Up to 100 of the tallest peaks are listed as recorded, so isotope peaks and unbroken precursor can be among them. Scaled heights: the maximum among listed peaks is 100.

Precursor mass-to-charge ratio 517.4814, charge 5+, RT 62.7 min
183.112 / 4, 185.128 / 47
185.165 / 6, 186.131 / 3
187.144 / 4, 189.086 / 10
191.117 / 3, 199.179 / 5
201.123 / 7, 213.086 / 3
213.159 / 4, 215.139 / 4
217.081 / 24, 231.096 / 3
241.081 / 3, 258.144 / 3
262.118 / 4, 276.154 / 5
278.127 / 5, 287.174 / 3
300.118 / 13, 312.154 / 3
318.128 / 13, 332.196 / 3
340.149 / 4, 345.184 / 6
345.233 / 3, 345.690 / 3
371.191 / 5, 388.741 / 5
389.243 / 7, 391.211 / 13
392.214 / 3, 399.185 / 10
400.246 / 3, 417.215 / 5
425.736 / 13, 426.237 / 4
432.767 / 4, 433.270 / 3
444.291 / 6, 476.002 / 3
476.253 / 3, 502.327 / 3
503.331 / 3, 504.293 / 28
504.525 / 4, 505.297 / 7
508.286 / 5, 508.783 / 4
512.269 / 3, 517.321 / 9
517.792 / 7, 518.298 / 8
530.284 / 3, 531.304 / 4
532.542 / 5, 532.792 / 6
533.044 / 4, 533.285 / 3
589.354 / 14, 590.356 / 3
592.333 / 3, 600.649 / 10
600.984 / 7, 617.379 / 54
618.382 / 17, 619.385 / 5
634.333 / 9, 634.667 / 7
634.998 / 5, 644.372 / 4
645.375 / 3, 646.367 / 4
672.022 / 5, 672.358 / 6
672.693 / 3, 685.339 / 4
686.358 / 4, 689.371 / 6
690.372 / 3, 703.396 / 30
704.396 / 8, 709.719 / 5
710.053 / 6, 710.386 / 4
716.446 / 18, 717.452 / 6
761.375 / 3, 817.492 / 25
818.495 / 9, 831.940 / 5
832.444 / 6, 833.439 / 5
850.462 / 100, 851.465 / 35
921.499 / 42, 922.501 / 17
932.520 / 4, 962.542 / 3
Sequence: EEVVLLTHGDSVDKVADGFKVVAR (99%)
Modified residues: none
Formula: C114H187N31O37
Monoisotopic mass: 2582.3704 Da
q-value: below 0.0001
Residues whose order the peaks leave open: E1-V4, G9-K14, A16-D17, G18-K20, V21-R24
What each peak is: 444.291 = y_4+, 388.741 = y_7++, 962.542 = y_9+, 531.304 = y_10++, 831.940 = y_16++, 600.649 = y_17+++, 634.333 = y_18+++, 672.022 = y_19+++, 709.719 = y_20+++, 921.499 = b_8+, 241.081 = b_2-H2O+, 340.149 = b_3-H2O+, 231.096 = a_2+, 600.984 = y_17+++ isotope, 634.667 = y_18+++ isotope, 634.998 = y_18+++ 2nd isotope, 672.358 = y_19+++ isotope, 672.693 = y_19+++ 2nd isotope, 710.053 = y_20+++ isotope, 710.386 = y_20+++ 2nd isotope, 832.444 = y_16++ isotope, 922.501 = b_8+ isotope
Likely also present: TDTVLILCR, 2+, precursor 517.29. Ions: 217.081 = b_2+, 278.127 = y_2+, 318.128 = b_3+, 391.211 = y_3+, 504.293 = y_4+, 617.379 = y_5+, 716.446 = y_6+, 817.492 = y_7+, 932.520 = y_8+

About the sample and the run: Sample organism: Homo sapiens. The digesting enzyme was trypsin. MS/MS on Q Exactive HF-X, fragmentation by HCD.